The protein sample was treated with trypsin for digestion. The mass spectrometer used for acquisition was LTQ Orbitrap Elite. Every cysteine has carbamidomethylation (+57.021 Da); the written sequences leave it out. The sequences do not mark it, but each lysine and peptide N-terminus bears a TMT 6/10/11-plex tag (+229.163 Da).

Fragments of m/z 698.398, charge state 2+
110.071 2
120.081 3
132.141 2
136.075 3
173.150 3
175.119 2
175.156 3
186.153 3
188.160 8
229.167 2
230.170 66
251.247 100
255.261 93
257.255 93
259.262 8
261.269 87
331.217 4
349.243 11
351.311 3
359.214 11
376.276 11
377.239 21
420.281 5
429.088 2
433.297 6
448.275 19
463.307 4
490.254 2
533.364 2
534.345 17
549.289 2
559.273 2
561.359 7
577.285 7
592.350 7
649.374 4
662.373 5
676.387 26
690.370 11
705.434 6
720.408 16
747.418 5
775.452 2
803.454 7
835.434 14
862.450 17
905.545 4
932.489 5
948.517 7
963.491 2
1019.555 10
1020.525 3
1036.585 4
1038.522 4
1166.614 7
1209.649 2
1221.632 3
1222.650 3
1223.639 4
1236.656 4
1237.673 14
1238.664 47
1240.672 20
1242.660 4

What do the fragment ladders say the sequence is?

The precursor is at m/z 698.398, its charge is 2+, and its neutral mass is 1394.781 Da.

y ladder (C-terminus first), start = water + proton (19.018):
y1 376.276: +357.258 = K(+229.16)
y2 433.297: +57.021 = G
y3 534.345: +101.048 = T
y4 649.374: +115.029 = D
y5 720.408: +71.034 = A
y6 835.434: +115.026 = D
y7 948.517: +113.083 = L/I
y8 1019.555: +71.038 = A
Step from the final y ion to the whole peptide (MH+): 376.23 = F with the terminal +229.16

b series, read from the N-terminus, beginning at a proton (1.007):
b1 377.239: +376.232 = F with the terminal +229.16
b2 448.275: +71.036 = A
b3 561.359: +113.084 = L/I
b4 676.387: +115.028 = D
b5 747.418: +71.031 = A
b6 862.450: +115.032 = D
b7 963.491: +101.041 = T
b8 1020.525: +57.034 = G
Final b -> MH+ less water: 357.25 = K(+229.16)

Matched peptide: FAIDADTGK. Calculated mass: 1394.781 Da. Note that the steps do not separate L from I.

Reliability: 0.99
Interpreted peaks: [(120.081, "immonium F"), (230.170, "tag ion"), (349.243, "a1"), (376.276, "y1"), (377.239, "b1"), (420.281, "a2"), (433.297, "y2"), (448.275, "b2"), (533.364, "a3"), (534.345, "y3"), (561.359, "b3"), (649.374, "y4"), (676.387, "b4"), (720.408, "y5"), (747.418, "b5"), (835.434, "y6"), (862.450, "b6"), (948.517, "y7"), (963.491, "b7"), (1019.555, "y8"), (1020.525, "b8")]